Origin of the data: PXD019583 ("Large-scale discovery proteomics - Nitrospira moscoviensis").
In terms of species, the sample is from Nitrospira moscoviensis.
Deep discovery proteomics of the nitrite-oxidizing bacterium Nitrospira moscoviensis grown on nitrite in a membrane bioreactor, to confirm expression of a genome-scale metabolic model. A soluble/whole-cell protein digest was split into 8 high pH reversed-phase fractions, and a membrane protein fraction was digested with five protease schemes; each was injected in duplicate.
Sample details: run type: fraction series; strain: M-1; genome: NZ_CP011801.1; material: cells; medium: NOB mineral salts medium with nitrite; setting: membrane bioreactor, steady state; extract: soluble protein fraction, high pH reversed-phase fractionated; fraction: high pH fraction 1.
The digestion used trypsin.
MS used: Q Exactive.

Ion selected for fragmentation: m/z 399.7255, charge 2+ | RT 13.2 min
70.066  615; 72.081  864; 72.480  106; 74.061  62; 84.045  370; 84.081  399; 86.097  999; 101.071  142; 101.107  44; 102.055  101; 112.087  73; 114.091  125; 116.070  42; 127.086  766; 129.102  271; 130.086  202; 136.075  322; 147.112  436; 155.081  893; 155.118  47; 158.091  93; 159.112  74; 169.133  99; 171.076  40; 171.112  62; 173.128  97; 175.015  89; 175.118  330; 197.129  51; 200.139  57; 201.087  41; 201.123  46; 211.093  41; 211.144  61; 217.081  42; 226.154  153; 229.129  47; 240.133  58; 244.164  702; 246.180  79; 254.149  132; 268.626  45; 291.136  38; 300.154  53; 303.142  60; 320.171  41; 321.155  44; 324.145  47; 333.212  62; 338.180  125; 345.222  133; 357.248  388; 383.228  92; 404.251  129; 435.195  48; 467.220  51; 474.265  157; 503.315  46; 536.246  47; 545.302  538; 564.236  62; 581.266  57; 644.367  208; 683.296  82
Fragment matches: y1 at 175.12; y3 at 345.22; y4 at 474.27; y5 at 545.30; y6 at 644.37; b2 at 155.08; b3 at 254.15; y1-NH3 at 158.09; y2-NH3 at 229.13; a2 at 127.09; a3 at 226.15; int. PV-CO at 169.13; int. VA at 171.11; int. PV at 197.13; int. AE at 201.09; int. VAE at 300.15; P immonium at 70.07; V immonium at 72.08; E-H2O immonium at 84.05; E immonium at 102.06; R-NH3 immonium at 112.09
Potential peptides:
* GPVAEVAR - 0.98
Modified residues: none | Chemical formula: C34H59N11O11 | Calculated mass: 797.4396 Da | Mass error: -3.9 ppm | Intensity explained: 49% | Backbone bonds with an ion: 5 of 7 | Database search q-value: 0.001 | Species: Nitrospira moscoviensis
Probably mixed in: YRDEQVASVK, charge 3, m/z 398.87; its peaks: y1 at 147.11; y2 at 246.18; b2 at 320.17; y3 at 333.21; y4 at 404.25; b3 at 435.20; y5 at 503.32; b4 at 564.24